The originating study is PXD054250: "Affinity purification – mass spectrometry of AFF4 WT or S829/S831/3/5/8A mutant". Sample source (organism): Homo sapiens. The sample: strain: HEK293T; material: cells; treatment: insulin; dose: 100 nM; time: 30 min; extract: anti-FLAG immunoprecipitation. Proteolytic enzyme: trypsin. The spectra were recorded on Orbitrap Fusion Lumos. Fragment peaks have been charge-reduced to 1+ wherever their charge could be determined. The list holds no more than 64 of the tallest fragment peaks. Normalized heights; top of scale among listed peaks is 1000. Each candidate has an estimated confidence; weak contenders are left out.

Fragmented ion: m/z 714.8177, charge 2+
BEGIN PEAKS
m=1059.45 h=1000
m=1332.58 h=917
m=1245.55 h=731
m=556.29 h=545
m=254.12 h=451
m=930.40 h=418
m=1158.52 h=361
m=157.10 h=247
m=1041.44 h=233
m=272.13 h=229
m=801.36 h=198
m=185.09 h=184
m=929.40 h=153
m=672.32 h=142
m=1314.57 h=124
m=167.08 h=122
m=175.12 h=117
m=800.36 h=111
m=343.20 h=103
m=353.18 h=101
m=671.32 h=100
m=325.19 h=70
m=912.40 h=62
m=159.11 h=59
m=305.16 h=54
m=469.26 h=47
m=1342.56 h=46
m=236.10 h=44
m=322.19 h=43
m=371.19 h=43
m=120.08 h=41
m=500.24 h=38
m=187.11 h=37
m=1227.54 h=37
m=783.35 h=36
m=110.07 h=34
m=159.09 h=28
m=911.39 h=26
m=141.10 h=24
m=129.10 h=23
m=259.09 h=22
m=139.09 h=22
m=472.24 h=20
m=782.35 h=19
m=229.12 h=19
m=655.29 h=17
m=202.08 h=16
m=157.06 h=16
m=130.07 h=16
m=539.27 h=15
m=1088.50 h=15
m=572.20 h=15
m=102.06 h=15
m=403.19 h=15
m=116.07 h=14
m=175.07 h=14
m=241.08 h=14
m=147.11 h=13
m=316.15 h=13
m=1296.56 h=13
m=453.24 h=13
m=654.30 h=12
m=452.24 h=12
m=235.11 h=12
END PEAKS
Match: PSSVEEEDSFFR, probability 99%
Precursor mass error: +0.3 ppm; Share of listed intensity explained: 41%; Bonds covered: 10 of 11; From protein: AF4/FMR2 family member 4 (AFF4, Q9UHB7); Protein's organism: Homo sapiens; Neutral mass: 1427.621 Da
Explained peaks: 102.06 -> Imm-E, 120.08 -> Imm-F, 157.06 -> int SS-H2O, 157.10 -> a2, 159.11 -> int SV-CO, 167.08 -> b2-H2O, 175.07 -> int SS, 175.12 -> y1, 185.09 -> b2, 187.11 -> int SV, 229.12 -> int VE, 235.11 -> int SF, 241.08 -> int EE-H2O, 254.12 -> b3-H2O, 259.09 -> int EE, 272.13 -> b3, 305.16 -> y2-NH3, 316.15 -> int SVE, 322.19 -> y2, 343.20 -> a4, 353.18 -> b4-H2O, 371.19 -> b4, 403.19 -> int SSVE, 452.24 -> y3-NH3, 469.26 -> y3, 472.24 -> a5, 500.24 -> b5, 539.27 -> y4-NH3, 556.29 -> y4, 671.32 -> y5, 782.35 -> y6-H2O, 800.36 -> y6, 911.39 -> y7-H2O, 929.40 -> y7, 1314.57 -> y11-NH3